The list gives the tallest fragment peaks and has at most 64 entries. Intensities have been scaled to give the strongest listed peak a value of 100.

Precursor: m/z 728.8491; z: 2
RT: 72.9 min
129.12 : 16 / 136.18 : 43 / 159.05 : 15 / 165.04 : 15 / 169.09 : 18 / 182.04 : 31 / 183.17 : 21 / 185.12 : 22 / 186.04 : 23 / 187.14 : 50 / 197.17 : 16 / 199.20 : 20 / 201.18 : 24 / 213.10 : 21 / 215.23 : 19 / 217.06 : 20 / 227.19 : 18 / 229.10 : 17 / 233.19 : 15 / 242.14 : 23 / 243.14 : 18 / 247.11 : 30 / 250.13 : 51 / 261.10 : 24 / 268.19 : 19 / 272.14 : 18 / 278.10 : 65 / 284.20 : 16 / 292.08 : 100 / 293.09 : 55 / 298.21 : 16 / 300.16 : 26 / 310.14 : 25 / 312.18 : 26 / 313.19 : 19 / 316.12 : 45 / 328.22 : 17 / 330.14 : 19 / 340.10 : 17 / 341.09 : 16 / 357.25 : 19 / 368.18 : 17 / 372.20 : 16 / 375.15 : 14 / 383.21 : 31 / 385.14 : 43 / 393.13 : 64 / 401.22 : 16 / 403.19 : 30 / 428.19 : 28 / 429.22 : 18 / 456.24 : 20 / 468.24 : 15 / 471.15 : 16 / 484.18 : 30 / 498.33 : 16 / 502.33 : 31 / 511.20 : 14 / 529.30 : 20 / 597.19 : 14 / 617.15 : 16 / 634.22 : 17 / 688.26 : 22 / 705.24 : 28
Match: NYDIGAALDTIQY
ID confidence: 99%
Lower-ranked matches: n/a
Calculated mass: 1455.6882 Da
Explained intensity: 30%
Bonds covered: 6 of 12
From protein: Sequestosome-1 (SQSTM1, Q13501)
Protein positions: 421-433
Taxon: Homo sapiens
Annotated peaks:
y1	182.04
y2	310.14
b2	278.10
b3	393.13
b6	634.22
b7	705.24
y2-H2O	292.08
b2-NH3	261.10
b3-H2O	375.15
b7-NH3	688.26
a2	250.13
imm Y	136.18

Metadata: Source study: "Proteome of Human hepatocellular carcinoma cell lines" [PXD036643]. The sample comes from Homo sapiens. Sample details: run type: fraction series; strain: HCCLM3; material: cultured cells; health: hepatocellular carcinoma; medium: DMEM with 10% fetal bovine serum; extract: whole-cell lysate tryptic peptides, high-pH reversed-phase fractionated; fraction: 4. Protein digestion was performed with trypsin. Acquisition details: instrument Q Exactive HF, fragmentation HCD. Fragments were measured at unit resolution, so match them within 0.5 m/z.